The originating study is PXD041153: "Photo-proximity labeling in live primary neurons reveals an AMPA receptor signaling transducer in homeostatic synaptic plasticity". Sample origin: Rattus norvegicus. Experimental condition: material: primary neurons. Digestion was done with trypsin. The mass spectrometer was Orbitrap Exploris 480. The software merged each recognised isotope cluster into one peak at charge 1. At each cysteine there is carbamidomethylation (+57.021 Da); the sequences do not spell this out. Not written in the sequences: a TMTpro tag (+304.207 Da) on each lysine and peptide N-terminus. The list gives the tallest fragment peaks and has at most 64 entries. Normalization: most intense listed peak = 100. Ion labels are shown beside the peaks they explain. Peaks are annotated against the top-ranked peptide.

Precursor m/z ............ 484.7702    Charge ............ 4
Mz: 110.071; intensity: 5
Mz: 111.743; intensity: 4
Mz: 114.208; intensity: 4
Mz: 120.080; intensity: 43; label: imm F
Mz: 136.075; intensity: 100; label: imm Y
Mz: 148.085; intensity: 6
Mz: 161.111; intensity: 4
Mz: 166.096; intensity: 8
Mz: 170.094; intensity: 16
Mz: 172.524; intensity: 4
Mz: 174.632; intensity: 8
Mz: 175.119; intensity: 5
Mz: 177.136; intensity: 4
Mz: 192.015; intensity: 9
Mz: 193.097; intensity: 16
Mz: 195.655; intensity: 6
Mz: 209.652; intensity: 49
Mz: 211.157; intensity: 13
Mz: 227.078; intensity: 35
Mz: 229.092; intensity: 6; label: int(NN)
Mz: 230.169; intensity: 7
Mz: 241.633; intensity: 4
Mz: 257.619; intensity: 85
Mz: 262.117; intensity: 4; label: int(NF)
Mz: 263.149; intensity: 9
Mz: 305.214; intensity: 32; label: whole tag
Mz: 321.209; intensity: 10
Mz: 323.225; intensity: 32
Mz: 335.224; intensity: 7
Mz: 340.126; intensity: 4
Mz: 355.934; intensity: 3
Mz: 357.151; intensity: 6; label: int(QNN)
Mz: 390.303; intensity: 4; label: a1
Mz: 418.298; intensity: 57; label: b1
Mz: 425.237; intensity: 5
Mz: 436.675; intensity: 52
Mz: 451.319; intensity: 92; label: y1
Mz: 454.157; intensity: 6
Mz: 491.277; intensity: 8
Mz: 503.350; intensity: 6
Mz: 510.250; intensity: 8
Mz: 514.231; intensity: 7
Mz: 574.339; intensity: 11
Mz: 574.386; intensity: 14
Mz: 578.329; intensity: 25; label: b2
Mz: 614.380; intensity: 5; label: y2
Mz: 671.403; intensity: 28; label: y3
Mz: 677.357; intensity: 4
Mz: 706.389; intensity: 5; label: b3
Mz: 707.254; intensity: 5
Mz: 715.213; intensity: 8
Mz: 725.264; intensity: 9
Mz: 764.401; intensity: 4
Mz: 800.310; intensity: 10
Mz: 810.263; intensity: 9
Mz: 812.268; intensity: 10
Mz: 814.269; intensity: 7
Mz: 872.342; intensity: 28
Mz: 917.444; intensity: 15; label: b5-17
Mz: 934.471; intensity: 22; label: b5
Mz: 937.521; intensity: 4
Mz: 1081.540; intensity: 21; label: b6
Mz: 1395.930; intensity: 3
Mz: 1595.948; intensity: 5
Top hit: LCQNNFALGYK 0.99
Elemental formula: C75[13C]14H140N18[15N]4O23S; Precursor error: -0.9 ppm; Matched intensity: 45%; Backbone bonds with an ion: 8 of 10; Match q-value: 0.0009; Protein match: Non-selective voltage-gated ion channel VDAC3 (Vdac3, Q9R1Z0); Protein positions: 164-174; Taxon: Rattus norvegicus; Precursor neutral mass: 1935.052 Da; Stretches of unproven order: A7-L8